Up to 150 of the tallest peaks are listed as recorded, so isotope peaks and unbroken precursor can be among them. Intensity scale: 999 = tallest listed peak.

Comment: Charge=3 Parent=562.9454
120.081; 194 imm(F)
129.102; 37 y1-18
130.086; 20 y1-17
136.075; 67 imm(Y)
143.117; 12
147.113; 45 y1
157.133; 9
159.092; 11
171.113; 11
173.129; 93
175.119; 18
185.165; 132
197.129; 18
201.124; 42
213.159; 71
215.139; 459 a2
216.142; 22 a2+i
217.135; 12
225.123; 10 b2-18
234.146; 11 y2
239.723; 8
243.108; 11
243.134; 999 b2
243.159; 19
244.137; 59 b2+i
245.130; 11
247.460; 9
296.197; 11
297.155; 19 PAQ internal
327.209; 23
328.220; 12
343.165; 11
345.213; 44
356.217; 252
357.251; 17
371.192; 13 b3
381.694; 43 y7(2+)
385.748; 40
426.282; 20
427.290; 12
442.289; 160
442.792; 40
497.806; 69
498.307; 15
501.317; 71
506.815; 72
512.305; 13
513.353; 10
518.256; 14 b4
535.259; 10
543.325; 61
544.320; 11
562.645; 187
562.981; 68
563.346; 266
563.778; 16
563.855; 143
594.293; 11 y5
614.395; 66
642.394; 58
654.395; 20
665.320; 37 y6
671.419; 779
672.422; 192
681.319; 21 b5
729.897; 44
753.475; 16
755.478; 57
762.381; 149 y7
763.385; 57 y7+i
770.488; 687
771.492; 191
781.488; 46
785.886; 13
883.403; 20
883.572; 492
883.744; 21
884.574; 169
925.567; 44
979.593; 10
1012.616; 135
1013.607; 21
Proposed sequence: LEQFYPFPAQTMSK, very high
Chemical formula: C79H115N17O22S; Calculated monoisotopic mass: 1685.8123 Da; Explained intensity: 30%; Protein match: 2-oxoglutarate dehydrogenase E1 component (Pden_0555, A1AZH3); Position in protein: 896-909; Organism: Paracoccus denitrificans; Residues whose order the peaks leave open: L1-E2, P6-F7, Q10-M12

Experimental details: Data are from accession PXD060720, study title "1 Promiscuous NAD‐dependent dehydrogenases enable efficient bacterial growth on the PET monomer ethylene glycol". Source organism: Paracoccus denitrificans SD1. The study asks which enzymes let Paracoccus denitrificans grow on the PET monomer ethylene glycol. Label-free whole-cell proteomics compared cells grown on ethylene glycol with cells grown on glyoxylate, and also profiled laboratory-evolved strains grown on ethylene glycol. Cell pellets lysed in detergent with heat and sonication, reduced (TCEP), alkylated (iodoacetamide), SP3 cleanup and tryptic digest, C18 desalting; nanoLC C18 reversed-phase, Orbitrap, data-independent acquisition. Conditions of this sample: material: cells. The proteins were cleaved with trypsin. Tandem mass spectra were obtained on Orbitrap Exploris 480 by means of HCD fragmentation.